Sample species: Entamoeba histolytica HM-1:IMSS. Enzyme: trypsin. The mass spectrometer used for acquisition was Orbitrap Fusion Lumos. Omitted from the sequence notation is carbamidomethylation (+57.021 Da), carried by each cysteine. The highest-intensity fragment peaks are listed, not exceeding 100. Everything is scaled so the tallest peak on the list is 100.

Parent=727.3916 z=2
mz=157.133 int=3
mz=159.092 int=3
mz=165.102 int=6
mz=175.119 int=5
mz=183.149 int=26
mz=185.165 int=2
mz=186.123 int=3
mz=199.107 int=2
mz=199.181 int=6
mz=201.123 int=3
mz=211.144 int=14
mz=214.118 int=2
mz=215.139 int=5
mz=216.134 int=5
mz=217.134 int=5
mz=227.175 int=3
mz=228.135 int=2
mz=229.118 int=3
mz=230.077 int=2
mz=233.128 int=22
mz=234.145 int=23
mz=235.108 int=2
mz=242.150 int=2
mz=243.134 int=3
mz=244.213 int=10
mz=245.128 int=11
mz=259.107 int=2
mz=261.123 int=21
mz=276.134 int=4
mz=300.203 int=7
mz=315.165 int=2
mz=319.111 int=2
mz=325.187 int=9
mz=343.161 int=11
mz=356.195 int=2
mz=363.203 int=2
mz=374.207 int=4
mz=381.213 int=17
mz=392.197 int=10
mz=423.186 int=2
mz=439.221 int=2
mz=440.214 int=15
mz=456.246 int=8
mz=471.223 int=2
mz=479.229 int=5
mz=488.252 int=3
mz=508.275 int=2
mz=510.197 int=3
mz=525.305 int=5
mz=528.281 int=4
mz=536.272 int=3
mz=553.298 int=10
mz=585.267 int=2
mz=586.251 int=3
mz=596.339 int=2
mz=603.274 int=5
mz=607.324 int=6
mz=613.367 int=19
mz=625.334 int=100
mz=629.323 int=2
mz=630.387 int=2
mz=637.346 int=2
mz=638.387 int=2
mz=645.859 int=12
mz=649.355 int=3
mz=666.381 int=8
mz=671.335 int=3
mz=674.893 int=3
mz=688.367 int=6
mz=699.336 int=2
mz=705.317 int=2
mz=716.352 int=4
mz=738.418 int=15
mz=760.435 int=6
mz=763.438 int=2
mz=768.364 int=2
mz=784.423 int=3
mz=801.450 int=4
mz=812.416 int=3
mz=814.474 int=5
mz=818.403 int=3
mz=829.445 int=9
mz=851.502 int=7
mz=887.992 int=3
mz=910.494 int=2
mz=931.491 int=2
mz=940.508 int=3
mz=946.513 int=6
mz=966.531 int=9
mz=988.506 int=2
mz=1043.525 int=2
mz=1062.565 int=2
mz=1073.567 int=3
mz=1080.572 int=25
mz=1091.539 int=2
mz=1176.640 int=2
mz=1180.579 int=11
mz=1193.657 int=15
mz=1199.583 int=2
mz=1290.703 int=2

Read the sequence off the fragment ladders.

The precursor ion (m/z 727.3916, charge 2+) has a neutral mass of 1452.769 Da.

y ladder, starting at 19.018 for water plus a proton, read from the C-terminus:
y2 234.145: +215.127 = a gap (could be K + S, in either order)
y3 381.213: +147.068 = F
y4 528.281: +147.068 = F
y5 625.334: +97.053 = P
y6 738.418: +113.084 = L/I
y7 851.502: +113.084 = L/I
y8 966.531: +115.029 = D
y9 1080.572: +114.041 = N
y10 1193.657: +113.085 = L/I
y11 1290.703: +97.046 = P
Remaining mass between the last y ion and MH+: 163.07 = Y

b ladder from the N-terminus, baseline proton = 1.007:
b2 261.123: +260.116 = a gap (could be L/I + M(+15.99), or P + Y, in either order)
b3 374.207: +113.084 = L/I
b4 488.252: +114.045 = N
b5 603.274: +115.022 = D
b7 829.445: +226.171 = tentatively L/I + L/I
b9 1073.567: +244.122 = a gap (could be F + P, or L/I + M, in either order)
Taking water and the last b ion from MH+ leaves 362.20 = residues not identified by this step

Combined: YPLNDLLPFF[gap 215.127]. These steps give only the mass of each gap. Read L as L or I.

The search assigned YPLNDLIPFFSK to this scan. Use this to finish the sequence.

- SK: calculated 215.127, observed 215.127
Peptide mass: 1452.765 Da (calculated).

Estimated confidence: 99%
Assignments:
m/z 183.149: PL-CO internal
m/z 199.181: LI-CO internal
m/z 201.123: DL-CO internal
m/z 211.144: PL internal
m/z 216.134: y2-H2O
m/z 217.134: PF-CO internal
m/z 227.175: LI internal
m/z 228.135: LN internal
m/z 229.118: DL internal
m/z 230.077: ND internal
m/z 233.128: a2
m/z 234.145: y2
m/z 235.108: FS internal
m/z 245.128: PF internal
m/z 261.123: b2
m/z 325.187: PLN internal
m/z 343.161: LND internal
m/z 356.195: b3-H2O
m/z 363.203: y3-H2O
m/z 374.207: b3
m/z 381.213: y3
m/z 392.197: PFF internal
m/z 440.214: PLND internal
m/z 456.246: LNDL internal
m/z 471.223: b4-NH3
m/z 479.229: PFFS internal
m/z 488.252: b4
m/z 528.281: y4
m/z 553.298: PLNDL internal
m/z 585.267: b5-H2O
m/z 586.251: b5-NH3
m/z 603.274: b5
m/z 607.324: y5-H2O
m/z 625.334: y5
m/z 637.346: y11-NH3 2+
m/z 645.859: y11 2+
m/z 666.381: PLNDLI internal
m/z 699.336: b6-NH3
m/z 738.418: y6
m/z 801.450: a7
m/z 812.416: b7-NH3
m/z 829.445: b7
m/z 851.502: y7
m/z 966.531: y8
m/z 1062.565: y9-H2O
m/z 1073.567: b9
m/z 1080.572: y9
m/z 1176.640: y10-NH3
m/z 1193.657: y10
m/z 1290.703: y11